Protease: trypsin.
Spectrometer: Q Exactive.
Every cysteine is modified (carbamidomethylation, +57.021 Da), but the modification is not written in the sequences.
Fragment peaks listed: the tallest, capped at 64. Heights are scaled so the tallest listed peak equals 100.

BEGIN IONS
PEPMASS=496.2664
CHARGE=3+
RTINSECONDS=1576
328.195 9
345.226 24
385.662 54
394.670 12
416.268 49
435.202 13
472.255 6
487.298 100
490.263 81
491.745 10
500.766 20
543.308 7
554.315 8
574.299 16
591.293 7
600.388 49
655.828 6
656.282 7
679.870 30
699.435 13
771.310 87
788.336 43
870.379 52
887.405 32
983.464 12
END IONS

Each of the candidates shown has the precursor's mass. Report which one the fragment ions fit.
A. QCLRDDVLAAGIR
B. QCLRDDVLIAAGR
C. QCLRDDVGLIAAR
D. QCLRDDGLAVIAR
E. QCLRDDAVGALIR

A fits best. Series b and y, matched ions: 9 for A, 7 for B, 6 for C, 4 for D and 4 for E.

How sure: high
Assignments:
345.226 y3
416.268 y4
487.298 y5
600.388 y6
543.308 y10++
679.870 y12++
788.336 b6
394.670 b6++
887.405 b7
328.195 y3-NH3
656.282 b5-NH3
771.310 b6-NH3
385.662 b6-H2O++
870.379 b7-NH3
435.202 b7-H2O++
983.464 b8-NH3
491.745 b8-H2O++
591.293 b11-H2O++
490.263 precursor-H2O+++